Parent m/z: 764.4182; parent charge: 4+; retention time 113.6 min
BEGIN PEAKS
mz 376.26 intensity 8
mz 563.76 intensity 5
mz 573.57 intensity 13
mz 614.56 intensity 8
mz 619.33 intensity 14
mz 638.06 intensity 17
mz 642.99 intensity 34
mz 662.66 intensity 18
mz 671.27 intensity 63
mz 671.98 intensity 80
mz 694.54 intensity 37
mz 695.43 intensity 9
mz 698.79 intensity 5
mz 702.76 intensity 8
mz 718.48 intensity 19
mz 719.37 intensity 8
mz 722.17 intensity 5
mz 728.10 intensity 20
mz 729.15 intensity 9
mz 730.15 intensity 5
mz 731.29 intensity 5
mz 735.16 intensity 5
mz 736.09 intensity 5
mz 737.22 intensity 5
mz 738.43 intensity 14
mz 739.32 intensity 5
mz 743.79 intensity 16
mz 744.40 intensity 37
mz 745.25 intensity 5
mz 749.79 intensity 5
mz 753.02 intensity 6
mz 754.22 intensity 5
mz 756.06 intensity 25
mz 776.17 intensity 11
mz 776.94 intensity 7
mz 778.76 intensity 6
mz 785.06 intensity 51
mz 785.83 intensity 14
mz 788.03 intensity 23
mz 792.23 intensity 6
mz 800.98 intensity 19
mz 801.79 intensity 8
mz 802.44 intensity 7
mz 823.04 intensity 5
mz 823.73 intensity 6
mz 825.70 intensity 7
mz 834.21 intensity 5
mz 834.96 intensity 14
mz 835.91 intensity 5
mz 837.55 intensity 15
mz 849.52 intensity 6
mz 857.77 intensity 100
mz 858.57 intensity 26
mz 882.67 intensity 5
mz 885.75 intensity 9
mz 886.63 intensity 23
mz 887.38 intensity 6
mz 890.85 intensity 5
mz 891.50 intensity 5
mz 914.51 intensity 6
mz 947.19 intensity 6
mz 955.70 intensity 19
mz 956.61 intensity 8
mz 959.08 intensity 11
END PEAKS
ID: VLQVLHQNNVELVNIGGTDIVDGNHK[+229.1629]
Match confidence: highly likely
Calculated monoisotopic mass: 3053.6461 Da | Cleavages seen: 8 of 25 | Residues the ladder does not order: V1-V10, G17-H25
Marked peaks:
y1	376.26
b10²⁺	573.57
b11²⁺	638.06
y10²⁺	642.99
y11²⁺	671.27
b12²⁺	694.54
y12²⁺	728.10
b13²⁺	744.40
y13²⁺	785.06
b14²⁺	800.98
b15²⁺	857.77
y16²⁺	955.70

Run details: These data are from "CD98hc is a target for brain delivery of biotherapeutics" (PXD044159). The specimen is from Homo sapiens. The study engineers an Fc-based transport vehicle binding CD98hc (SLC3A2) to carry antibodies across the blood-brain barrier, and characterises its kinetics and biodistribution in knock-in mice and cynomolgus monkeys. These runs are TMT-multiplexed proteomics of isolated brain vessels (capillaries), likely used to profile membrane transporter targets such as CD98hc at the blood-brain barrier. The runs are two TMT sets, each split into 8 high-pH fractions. Proteins were cut into peptides with trypsin. MS/MS on Orbitrap Fusion, fragmentation by CID. MS2 resolution: low (0.5 m/z tolerance).